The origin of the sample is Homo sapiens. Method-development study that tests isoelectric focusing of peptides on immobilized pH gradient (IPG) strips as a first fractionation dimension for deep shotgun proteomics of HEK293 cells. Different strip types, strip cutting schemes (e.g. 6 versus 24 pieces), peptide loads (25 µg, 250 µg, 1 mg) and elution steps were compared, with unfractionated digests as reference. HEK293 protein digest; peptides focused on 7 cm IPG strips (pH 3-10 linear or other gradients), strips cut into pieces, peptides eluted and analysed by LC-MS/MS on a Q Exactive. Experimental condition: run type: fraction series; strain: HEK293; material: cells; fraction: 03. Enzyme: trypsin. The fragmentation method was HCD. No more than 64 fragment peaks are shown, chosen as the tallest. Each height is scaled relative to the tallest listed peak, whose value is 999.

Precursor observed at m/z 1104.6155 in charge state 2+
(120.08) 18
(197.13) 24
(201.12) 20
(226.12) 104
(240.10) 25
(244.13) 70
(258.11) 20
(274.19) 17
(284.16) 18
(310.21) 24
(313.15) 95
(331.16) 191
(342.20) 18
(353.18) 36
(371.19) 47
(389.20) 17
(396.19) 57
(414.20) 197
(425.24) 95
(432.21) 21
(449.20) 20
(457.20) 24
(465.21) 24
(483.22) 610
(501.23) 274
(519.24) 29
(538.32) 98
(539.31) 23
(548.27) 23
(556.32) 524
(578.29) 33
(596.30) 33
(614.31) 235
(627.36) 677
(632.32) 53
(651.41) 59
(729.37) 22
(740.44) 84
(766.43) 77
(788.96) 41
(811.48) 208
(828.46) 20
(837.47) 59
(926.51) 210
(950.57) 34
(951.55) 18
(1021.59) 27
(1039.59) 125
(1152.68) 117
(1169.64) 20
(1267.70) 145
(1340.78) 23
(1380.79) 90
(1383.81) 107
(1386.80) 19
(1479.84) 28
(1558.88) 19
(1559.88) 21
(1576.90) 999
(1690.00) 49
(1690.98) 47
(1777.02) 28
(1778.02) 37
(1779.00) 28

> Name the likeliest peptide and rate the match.
[+43.0058]-SISTSLPVLDLIDAIAPNAVR
Match confidence: secure
Other possibilities: none

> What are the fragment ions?
197.13 -> internal PV, 201.12 -> internal IS, 226.12 -> b2-18, 244.13 -> b2, 274.19 -> y2, 310.21 -> internal LPV, 313.15 -> b3-18, 331.16 -> b3, 342.20 -> internal LDL, 371.19 -> internal DAIA, 389.20 -> internal ISTS, 414.20 -> b4-18, 425.24 -> internal PVLD, 432.21 -> b4, 501.23 -> b5-18, 519.24 -> b5, 538.32 -> internal PVLDL, 556.32 -> y5, 614.31 -> b6-18, 627.36 -> y6, 632.32 -> b6, 651.41 -> internal PVLDLI, 729.37 -> b7, 740.44 -> y7, 788.96 -> y15(2+), 811.48 -> y8, 828.46 -> b8, 926.51 -> y9, 1021.59 -> y10-18, 1039.59 -> y10, 1152.68 -> y11, 1169.64 -> b11, 1267.70 -> y12, 1380.79 -> y13, 1479.84 -> y14, 1558.88 -> y15-18, 1559.88 -> y15-17, 1576.90 -> y15, 1690.00 -> y16, 1777.02 -> y17, 1778.02 -> y17 13C